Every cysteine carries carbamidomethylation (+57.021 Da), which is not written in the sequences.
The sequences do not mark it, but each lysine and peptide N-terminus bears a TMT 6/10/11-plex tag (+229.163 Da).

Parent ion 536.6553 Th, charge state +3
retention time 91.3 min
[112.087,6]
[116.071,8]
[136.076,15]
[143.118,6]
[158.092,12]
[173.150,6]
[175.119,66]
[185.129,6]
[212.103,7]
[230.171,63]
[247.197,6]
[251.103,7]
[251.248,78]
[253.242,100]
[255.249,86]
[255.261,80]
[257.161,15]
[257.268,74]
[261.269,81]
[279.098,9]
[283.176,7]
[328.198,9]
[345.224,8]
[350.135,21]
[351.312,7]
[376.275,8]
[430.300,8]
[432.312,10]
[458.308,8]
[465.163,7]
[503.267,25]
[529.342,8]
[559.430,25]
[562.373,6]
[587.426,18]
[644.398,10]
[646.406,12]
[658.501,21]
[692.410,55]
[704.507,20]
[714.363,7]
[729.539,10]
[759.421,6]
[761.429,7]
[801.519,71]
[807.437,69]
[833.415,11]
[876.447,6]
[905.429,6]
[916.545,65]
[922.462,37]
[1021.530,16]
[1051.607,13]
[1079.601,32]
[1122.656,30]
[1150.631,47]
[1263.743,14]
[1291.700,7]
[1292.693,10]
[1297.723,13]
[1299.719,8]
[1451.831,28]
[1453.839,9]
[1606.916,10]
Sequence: KVN(+0.98)DYALAVR - 0.99
Modifications: deamidation on N3
Theoretical neutral mass: 1606.9448 Da
Precursor error: -0.5 ppm
Bond coverage: 8 of 9
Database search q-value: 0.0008
Source protein: Cytochrome c oxidase subunit 5A, mitochondrial (MGAL_10B070597, A0A8B6C1B9)
Residues: 155-164
Residues whose order the peaks leave open: A8-V9
Fragment annotation: immonium R-NH3 112.09 | immonium Y 136.08 | y1-NH3 158.09 | y1 175.12 | whole tag 230.17 | y2-NH3 257.16 | y3-NH3 328.20 | y3 345.22 | int. DYA 350.14 | y4 458.31 | int. N(+0.98)DYA 465.16 | y5 529.34 | a1 559.43 | b1 587.43 | a2 658.50 | y6 692.41 | b3 801.52 | y7 807.44 | y8-NH3 905.43 | b4 916.55 | y8 922.46 | y9 1021.53 | b5 1079.60 | a6 1122.66 | b6 1150.63 | b7 1263.74

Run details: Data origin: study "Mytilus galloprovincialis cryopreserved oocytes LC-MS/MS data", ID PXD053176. Origin (species): Mytilus galloprovincialis. Sample conditions: material: oocytes; multiplexed conditions: seawater control, DMSO 1.5 M, ethylene glycol 1.5 M, each cryoprotectant with flash freezing or monitored slow freezing; fraction: 4. Protein digestion was performed with trypsin. Mass spectrometer: LTQ Orbitrap Elite.